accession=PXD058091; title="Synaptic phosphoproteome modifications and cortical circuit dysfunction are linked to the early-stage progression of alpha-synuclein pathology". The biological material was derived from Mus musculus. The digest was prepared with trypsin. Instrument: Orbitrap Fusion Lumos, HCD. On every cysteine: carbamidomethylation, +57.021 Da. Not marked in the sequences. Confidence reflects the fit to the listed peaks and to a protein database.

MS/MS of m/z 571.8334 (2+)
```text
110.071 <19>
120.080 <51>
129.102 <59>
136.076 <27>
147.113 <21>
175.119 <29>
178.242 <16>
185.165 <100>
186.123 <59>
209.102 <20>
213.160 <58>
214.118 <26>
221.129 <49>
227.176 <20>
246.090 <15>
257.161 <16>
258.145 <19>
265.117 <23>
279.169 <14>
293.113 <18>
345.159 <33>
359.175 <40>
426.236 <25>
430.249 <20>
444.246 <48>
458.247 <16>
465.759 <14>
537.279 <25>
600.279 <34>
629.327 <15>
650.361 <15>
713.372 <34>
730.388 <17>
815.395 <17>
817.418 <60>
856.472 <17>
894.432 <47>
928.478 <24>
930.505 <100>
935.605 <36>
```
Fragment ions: 147.113 = y1 +K, 730.388 = y6, 817.418 = y7 +S, 930.505 = y8 +I, 465.759 = y8^2, 213.160 = b2 +IV, 129.102 = y1-18, 185.165 = a2, 110.071 = immonium H, 120.080 = immonium F
Likeliest peptide: IVISDFHLAK
Probability: 0.90
PTMs: none; Precursor error: +2.4 ppm; Backbone bonds with an ion: 4 of 9; Protein: CaM kinase-like vesicle-associated protein (Camkv, Q3UHL1); Species: Mus musculus; Precursor neutral mass: 1141.652 Da